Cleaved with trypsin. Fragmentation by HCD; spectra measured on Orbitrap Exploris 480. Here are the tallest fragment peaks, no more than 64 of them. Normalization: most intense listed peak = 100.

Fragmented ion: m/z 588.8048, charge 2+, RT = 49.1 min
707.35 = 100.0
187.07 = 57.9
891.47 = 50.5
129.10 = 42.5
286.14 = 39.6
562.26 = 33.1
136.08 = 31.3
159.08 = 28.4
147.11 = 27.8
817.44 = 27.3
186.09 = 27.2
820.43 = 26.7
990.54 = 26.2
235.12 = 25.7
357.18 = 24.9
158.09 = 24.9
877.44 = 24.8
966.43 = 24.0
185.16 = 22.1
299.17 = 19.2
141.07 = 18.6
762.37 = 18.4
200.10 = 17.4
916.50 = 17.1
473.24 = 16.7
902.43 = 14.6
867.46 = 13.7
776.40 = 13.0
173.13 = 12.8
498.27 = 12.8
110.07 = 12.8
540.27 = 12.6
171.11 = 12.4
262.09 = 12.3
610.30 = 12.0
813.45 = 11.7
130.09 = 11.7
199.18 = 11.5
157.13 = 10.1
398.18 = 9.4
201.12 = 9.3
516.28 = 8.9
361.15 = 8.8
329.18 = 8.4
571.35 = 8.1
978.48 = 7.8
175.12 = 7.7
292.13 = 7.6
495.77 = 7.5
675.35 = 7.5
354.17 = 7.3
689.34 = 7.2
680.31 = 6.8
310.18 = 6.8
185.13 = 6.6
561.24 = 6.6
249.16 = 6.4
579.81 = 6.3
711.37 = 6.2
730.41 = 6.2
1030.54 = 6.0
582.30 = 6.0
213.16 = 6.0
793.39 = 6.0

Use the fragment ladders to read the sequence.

Precursor m/z 588.8048 at 2+ works out to 1175.595 Da neutral mass.

Beginning at water plus a proton (19.018), read the y ions from the C-terminus:
y1 147.11: +128.09 = K
y2 310.18: +163.07 = Y
y3 473.24: +163.06 = Y
y4 610.30: +137.06 = H
y5 707.35: +97.05 = P
y6 820.43: +113.08 = L/I
y7 891.47: +71.04 = A
y8 990.54: +99.07 = V
The gap from the last y ion to the whole peptide (MH+) is 186.06, which corresponds to a gap that fits W, or A + D, or E + G (order open)

The b series is read from the N-terminus and starts from a proton (1.007):
b 187.07: +186.06 = a gap that fits W, or A + D, or E + G (order open)
b 286.14: +99.07 = V
b 357.18: +71.04 = A

Together the steps give <186.06>VALPHYYK, with each open stretch written as its mass. L is written for L/I.

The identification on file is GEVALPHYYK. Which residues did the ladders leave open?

Gap 186.06 -> GE (186.064)
The whole peptide comes to 1175.598 Da, against 1175.595 measured.

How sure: confident, 99%
Ion assignments: immonium H = 110.07, y1-H2O+ = 129.10, y1-NH3+ = 130.09, immonium Y = 136.08, y1+ = 147.11, internal-AL-CO = 157.13, a2+ = 159.08, internal-VA = 171.11, internal-AL = 185.13, b2+ = 187.07, internal-PH = 235.12, b3+ = 286.14, y2+ = 310.18, a4+ = 329.18, y5++ = 354.17, b4+ = 357.18, internal-PHY = 398.18, y3+ = 473.24, y8++ = 495.77, internal-PHYY = 561.24, precursor-H2O++ = 579.81, y4+ = 610.30, y5+ = 707.35, y6+ = 820.43, y7+ = 891.47, y8+ = 990.54
Another precursor seems to contribute: NALTTLPM(+15.99)GGGK [z=2] - b2+ = 186.09, b3+ = 299.17, y6+ = 562.26, y7+ = 675.35, y8+ = 776.40, y9+ = 877.44